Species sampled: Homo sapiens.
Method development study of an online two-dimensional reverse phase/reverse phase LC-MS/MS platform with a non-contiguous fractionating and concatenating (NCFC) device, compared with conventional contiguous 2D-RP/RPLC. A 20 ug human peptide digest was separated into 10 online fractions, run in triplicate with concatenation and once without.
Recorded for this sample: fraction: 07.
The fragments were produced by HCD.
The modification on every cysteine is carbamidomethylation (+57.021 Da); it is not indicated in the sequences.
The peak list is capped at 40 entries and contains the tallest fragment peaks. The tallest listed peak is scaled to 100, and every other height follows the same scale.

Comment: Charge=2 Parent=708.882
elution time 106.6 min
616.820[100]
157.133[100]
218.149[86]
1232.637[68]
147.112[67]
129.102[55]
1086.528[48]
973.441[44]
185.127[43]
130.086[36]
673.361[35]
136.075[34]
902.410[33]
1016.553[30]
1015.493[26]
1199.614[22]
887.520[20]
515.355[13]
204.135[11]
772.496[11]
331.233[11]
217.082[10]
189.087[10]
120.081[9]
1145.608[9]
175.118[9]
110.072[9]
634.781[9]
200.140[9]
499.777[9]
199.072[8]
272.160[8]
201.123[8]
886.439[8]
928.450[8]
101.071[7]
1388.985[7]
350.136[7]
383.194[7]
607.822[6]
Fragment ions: y1 +K = 147.112, y2 +A = 218.149, y3 +I = 331.233, y5 +AL = 515.355, y7 +KE = 772.496, y8 +D = 887.520, y9 +E = 1016.553, y10 +E = 1145.608, y11 +S = 1232.637, y11²⁺ = 616.820, y12²⁺ +L = 673.361, b2 +AL = 185.127, b3 +S = 272.160, b8 = 902.410, b9 +A = 973.441, b10 +L = 1086.528, b11 +I = 1199.614, y1-H2O = 129.102, y1-NH3 = 130.086, y2-H2O = 200.140, y2-NH3 = 201.123, y9-H2O²⁺ = 499.777, y11-H2O²⁺ = 607.822, b4-H2O = 383.194, a2 = 157.133, SE-CO internal = 189.087, SE-H2O internal = 199.072, SE internal = 217.082
Peptide candidates:
1. ALSEEDKEALIAK - very high, 99%
Modified residues: none; Monoisotopic mass: 1415.7508 Da; Share of listed intensity explained: 86%; Bonds covered: 11 of 12; Protein match: Bifunctional glutamate/proline--tRNA ligase (EPRS1, P07814); Protein positions: 1314-1326; Species: Homo sapiens; Measured neutral mass: 1415.749 Da